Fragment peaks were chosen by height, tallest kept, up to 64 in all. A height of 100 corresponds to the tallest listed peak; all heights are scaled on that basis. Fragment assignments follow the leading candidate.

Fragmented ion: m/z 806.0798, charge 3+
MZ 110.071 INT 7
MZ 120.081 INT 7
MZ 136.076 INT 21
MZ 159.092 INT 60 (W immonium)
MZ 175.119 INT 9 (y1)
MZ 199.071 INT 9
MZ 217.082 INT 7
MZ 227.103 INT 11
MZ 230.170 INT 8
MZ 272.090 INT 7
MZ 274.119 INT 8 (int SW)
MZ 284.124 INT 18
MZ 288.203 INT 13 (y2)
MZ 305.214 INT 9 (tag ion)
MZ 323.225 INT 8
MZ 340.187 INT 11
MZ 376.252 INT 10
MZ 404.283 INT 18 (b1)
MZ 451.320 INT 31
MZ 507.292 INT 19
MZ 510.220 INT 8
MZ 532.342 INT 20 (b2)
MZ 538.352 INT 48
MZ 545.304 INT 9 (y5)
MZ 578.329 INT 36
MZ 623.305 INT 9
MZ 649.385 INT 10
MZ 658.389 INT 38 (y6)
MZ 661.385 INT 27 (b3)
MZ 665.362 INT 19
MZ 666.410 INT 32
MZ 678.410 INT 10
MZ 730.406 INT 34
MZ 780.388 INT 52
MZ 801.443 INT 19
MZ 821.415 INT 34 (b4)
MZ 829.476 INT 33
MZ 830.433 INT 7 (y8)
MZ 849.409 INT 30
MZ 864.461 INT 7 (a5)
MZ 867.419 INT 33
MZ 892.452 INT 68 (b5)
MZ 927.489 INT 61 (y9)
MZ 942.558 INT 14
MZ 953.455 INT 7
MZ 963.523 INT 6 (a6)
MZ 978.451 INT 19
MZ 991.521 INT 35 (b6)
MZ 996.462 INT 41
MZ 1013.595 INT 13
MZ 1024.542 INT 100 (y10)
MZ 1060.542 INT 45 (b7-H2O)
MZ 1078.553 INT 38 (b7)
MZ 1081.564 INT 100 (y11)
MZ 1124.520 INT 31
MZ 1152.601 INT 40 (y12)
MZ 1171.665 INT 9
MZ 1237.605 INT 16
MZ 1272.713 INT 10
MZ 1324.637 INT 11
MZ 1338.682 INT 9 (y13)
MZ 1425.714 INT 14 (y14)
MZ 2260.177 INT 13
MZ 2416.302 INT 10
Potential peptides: {"(tmtpro)-VQEC(cam)AVSWAGPPGDLGAEIR": "confident"}
Modified residues: a TMTpro tag on the N-terminus and carbamidomethylation on C4
Elemental formula: C99[13C]7H167N27[15N]2O33S
Calculated monoisotopic mass: 2415.2177 Da
Intensity explained: 51%
Cleavages seen: 16 of 19
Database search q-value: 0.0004
Organism: Rattus norvegicus
Neutral mass: 2415.218 Da
Stretches of unproven order: G13-D14, G16-E18

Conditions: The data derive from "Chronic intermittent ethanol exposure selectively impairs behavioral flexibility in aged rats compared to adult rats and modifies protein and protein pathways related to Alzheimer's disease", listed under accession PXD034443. Material from Rattus norvegicus was analysed. Sample details: material: hippocampus; time: young adult (8 weeks old at start); tmt mix: ethanol gavage and water gavage rats; fraction: 19. The protein sample was treated with trypsin for digestion. MS instrument: Q Exactive HF.